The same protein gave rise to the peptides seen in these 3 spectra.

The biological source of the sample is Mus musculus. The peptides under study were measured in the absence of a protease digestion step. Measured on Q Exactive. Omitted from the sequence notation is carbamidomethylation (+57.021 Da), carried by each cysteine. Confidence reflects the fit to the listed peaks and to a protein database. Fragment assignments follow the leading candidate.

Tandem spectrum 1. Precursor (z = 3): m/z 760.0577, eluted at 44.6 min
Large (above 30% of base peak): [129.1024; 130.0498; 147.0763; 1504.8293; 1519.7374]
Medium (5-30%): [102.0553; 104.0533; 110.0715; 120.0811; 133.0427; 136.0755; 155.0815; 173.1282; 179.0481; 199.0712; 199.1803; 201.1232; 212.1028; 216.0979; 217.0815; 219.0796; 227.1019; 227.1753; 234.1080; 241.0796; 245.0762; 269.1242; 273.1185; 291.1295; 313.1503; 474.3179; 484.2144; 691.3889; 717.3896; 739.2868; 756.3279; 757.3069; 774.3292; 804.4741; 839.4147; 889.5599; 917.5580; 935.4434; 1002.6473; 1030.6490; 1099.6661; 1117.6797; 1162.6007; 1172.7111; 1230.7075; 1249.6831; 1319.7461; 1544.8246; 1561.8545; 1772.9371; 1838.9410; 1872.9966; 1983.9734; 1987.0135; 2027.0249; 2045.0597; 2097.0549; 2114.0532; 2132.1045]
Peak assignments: 147.0763 = y1; 234.1080 = y2; 291.1295 = y3; 774.3292 = y8; 227.1753 = b2; 804.4741 = b8; 917.5580 = b9; 1030.6490 = b10; 1117.6797 = b11; 1319.7461 = b13; 717.3896 = b14^2+; 1504.8293 = b15; 1561.8545 = b16; 1772.9371 = b18; 2045.0597 = b21; 2132.1045 = b22; 130.0498 = y1-NH3; 216.0979 = y2-H2O; 217.0815 = y2-NH3; 273.1185 = y3-H2O; 756.3279 = y8-H2O; 757.3069 = y8-NH3; 474.3179 = b4-H2O; 1099.6661 = b11-H2O; 1230.7075 = b12-H2O; 1544.8246 = b16-NH3; 2027.0249 = b21-H2O; 2114.0532 = b22-H2O; 199.1803 = a2; 889.5599 = a9; 1002.6473 = a10; 155.0815 = internal GP; 173.1282 = internal LS-CO; 201.1232 = internal LS; 212.1028 = internal PN; 219.0796 = internal SM; 269.1242 = internal GPN; 313.1503 = internal PNT; 484.2144 = internal PNTNG; 104.0533 = imm M; 110.0715 = imm H
Call: ILKHTGPGILSMANAGPNTNGSQ
Probability: 0.99

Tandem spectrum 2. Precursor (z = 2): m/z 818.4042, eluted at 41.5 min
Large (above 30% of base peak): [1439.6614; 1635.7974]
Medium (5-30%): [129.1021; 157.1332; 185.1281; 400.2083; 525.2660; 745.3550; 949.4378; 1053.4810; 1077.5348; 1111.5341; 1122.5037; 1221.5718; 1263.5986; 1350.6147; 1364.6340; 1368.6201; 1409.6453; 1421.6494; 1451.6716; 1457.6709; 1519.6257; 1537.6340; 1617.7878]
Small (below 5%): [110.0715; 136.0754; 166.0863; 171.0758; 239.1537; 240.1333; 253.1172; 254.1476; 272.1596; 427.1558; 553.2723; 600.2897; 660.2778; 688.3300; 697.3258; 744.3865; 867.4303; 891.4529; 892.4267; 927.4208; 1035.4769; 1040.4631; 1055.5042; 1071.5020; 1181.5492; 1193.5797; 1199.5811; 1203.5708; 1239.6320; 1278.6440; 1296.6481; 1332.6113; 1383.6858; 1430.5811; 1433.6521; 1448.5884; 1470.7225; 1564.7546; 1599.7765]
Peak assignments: 166.0863 = y1; 253.1172 = y2; 525.2660 = y5; 688.3300 = y6; 745.3550 = y7; 892.4267 = y8; 949.4378 = y9; 1077.5348 = y10; 1263.5986 = y12; 1364.6340 = y13; 1451.6716 = y14; 1564.7546 = y15; 185.1281 = b2; 272.1596 = b3; 744.3865 = b8; 891.4529 = b9; 1111.5341 = b11; 1239.6320 = b12; 1296.6481 = b13; 1383.6858 = b14; 1470.7225 = b15; 1433.6521 = y14-H2O; 254.1476 = b3-H2O; 1278.6440 = b13-H2O; 157.1332 = a2; 1635.7974 = precursor; 136.0754 = imm Y
Call: ALSTGEKGFGYKGSSF
Probability: 0.99

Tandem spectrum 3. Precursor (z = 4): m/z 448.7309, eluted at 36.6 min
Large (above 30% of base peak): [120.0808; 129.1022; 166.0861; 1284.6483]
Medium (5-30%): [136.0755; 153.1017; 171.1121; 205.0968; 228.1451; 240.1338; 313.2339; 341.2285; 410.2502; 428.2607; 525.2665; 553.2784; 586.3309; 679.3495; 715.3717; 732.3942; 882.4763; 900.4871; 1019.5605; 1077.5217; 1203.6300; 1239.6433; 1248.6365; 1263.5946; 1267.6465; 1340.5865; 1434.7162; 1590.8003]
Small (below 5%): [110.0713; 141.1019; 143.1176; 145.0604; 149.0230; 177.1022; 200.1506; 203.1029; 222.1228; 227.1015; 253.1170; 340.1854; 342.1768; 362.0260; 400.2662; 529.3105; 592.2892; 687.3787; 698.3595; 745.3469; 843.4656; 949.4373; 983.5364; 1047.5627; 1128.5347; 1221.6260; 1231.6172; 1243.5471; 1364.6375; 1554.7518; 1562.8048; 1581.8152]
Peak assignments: 166.0861 = y1; 253.1170 = y2; 525.2665 = y5; 745.3469 = y7; 949.4373 = y9; 1077.5217 = y10; 1263.5946 = y12; 1364.6375 = y13; 228.1451 = b2; 341.2285 = b3; 428.2607 = b4; 529.3105 = b5; 586.3309 = b6; 715.3717 = b7; 843.4656 = b8; 900.4871 = b9; 1047.5627 = b10; 1267.6465 = b12; 410.2502 = b4-H2O; 882.4763 = b9-H2O; 200.1506 = a2; 313.2339 = a3; 400.2662 = a4; 687.3787 = a7; 1019.5605 = a10; 1239.6433 = a12; 145.0604 = internal GS; 177.1022 = internal GF-CO; 205.0968 = internal GF; 120.0808 = imm F; 136.0755 = imm Y
Call: RALSTGEKGFGYKGSSF
Probability: 0.99

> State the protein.
Peptidyl-prolyl cis-trans isomerase A (Ppia, P17742).

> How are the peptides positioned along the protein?
RALSTGEKGFGYKGSSF (37-53), ALSTGEKGFGYKGSSF (38-53), ILKHTGPGILSMANAGPNTNGSQ (89-111).

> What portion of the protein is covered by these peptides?
The coverage comes to 40 of 164 residues, or 24%.